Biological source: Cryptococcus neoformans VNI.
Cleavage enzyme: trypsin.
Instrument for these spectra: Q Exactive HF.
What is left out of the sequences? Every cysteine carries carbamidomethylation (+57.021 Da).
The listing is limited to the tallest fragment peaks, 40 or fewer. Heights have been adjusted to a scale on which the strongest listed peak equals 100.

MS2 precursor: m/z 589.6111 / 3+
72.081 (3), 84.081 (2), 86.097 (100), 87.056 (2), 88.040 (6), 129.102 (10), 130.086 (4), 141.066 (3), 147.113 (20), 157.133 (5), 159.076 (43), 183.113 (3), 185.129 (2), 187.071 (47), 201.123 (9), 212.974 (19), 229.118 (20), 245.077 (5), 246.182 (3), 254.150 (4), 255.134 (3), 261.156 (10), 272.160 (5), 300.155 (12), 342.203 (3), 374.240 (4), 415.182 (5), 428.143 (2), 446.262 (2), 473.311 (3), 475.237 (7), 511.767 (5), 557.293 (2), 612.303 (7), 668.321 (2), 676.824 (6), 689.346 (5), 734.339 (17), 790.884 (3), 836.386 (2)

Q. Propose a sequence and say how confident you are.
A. DALDESNPDHAEVLNK
How sure: 0.99
Not ruled out: none

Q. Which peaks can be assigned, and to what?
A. 72.081 [immonium V] | 84.081 [immonium K-NH3] | 86.097 [immonium L/I] | 87.056 [immonium N] | 88.040 [a1] | 129.102 [y1-H2O] | 130.086 [y1-NH3] | 147.113 [y1] | 157.133 [int(AL-CO)] | 159.076 [a2] | 185.129 [int(AL)] | 187.071 [b2] | 245.077 [int(DE)] | 261.156 [y2] | 272.160 [a3] | 300.155 [b3] | 374.240 [y3] | 415.182 [b4] | 473.311 [y4] | 511.767 [y9++] | 612.303 [y11++] | 676.824 [y12++] | 734.339 [y13++] | 790.884 [y14++]
Likely interfering peptide: LDLM[Oxidation]DQEAVK, 2+, precursor 589.29. Ions: 229.118 [b2] | 246.182 [y2] | 342.203 [b3] | 446.262 [y4] | 689.346 [y6] | 836.386 [y7]